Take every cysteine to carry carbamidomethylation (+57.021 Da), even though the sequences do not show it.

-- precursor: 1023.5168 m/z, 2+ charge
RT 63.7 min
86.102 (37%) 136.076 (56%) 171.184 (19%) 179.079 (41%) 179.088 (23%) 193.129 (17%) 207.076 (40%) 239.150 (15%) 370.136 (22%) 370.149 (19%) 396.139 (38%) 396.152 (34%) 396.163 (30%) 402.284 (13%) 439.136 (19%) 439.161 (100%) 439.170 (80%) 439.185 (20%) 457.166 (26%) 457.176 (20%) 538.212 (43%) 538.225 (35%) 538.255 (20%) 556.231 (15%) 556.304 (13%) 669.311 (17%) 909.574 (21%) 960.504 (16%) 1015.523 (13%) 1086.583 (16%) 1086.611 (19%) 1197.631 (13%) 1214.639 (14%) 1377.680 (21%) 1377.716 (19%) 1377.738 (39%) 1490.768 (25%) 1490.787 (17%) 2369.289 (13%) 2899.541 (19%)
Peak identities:
| m/z | ion |
|---|---|
| 1086.611 | y10+ |
| 1214.639 | y11+ |
| 1377.716 | y12+ |
| 1490.787 | y13+ |
| 207.076 | b1+ |
| 370.136 | b2+ |
| 457.176 | b3+ |
| 556.231 | b4+ |
| 669.311 | b5+ |
| 1197.631 | y11-NH3+ |
| 439.161 | b3-H2O+ |
| 538.225 | b4-H2O+ |
| 179.079 | a1+ |
| 136.076 | imm Y |
Candidates, best first: {"[Carbamyl]-YYSVIYQAIEEIEAALK": "low"}
Observed mass: 2045.019 Da

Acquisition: Organism of origin: Streptomyces globisporus. Recorded for this sample: material: mycelium; setting: rhizosphere isolate of wild medicinal plants; medium: ISP-4 broth; time: 3 days growth; extract: intracellular proteins, tryptic digest. Proteolytic enzyme: trypsin. Analysis was carried out on TripleTOF 5600.